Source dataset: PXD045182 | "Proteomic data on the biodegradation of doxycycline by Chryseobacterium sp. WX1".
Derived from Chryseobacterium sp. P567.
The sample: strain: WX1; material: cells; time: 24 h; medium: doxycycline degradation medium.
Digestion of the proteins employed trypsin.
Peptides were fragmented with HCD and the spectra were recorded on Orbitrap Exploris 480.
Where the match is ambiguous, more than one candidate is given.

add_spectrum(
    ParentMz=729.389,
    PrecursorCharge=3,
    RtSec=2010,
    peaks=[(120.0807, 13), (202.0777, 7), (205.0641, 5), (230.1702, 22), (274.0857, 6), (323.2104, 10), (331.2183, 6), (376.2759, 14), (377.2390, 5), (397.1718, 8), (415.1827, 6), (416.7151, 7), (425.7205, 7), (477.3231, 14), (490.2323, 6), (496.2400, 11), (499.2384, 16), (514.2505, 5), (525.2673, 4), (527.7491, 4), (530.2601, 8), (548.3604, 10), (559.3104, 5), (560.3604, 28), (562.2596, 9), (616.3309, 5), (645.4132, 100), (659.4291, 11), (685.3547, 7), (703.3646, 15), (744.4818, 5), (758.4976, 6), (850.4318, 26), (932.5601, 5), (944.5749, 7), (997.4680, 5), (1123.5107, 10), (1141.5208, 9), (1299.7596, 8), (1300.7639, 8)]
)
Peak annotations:
ion	m/z
imm(F)	120.0807
internal M[Oxidation]G	205.0641
whole tag	230.1702
y4^2	323.2104
b1	331.2183
y1	376.2759
y2	477.3231
y3	548.3604
b3	559.3104
b4	616.3309
y4	645.4132
b5-H2O	685.3547
b5	703.3646
y5	744.4818
b6	850.4318
y7	932.5601
b7	997.4680
b9-H2O	1123.5107
b9	1141.5208
Peptide call: [TMT6plex]-TPMGSFM[Oxidation]GSLSTVPATK[TMT6plex] - 99%
Formula: C90[13C]8H162N20[15N]2O29S2; Calculated monoisotopic mass: 2185.1529 Da; Explained intensity: 62%; Cleavages seen: 13 of 16; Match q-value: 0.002; Measured neutral mass: 2185.145 Da; Residues the ladder does not order: P2-M3, G8-S9, S11-T12